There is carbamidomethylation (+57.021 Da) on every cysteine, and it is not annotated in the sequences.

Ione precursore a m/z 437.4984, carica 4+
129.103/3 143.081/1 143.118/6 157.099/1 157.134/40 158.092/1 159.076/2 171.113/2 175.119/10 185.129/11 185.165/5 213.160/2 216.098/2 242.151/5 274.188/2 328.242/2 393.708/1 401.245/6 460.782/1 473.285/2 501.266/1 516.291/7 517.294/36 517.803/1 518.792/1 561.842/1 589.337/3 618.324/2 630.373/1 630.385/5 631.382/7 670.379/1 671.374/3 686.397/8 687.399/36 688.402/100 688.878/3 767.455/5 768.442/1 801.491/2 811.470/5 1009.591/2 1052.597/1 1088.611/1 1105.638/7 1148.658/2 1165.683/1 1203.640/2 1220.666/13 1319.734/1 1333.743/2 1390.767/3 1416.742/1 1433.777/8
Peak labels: {"y(1)+": 175.119, "y(7)++": 460.782, "y(8)++": 517.803, "y(9)+": 1105.638, "y(10)+": 1220.666, "y(11)+": 1319.734, "y(12)++": 688.878, "y(13)+": 1433.777, "b(2)+": 213.160, "y(1)-NH3+": 158.092, "y(9)-NH3+": 1088.611, "y(10)-NH3+": 1203.640, "y(13)-NH3+": 1416.742, "a(2)+": 185.165}
Best candidate: VLTGGVDANALHRPK[Carbamyl]R (0.60)
Measured neutral mass: 1745.964 Da

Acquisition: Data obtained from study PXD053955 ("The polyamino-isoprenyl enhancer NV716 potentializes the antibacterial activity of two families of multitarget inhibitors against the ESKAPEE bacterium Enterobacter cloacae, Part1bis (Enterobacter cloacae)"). The origin of the sample is Enterobacter cloacae. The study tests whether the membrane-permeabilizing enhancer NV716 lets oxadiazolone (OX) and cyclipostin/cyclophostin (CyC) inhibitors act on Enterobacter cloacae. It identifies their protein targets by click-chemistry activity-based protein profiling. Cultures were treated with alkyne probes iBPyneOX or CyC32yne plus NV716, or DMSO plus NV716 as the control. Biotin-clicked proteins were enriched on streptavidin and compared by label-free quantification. Sample conditions: strain: ATCC 23355; material: cell lysate; extract: streptavidin enrichment of click-labelled proteins. The sample was digested using trypsin. The data come from Q Exactive Plus. The software merged each recognised isotope cluster into one peak at charge 1.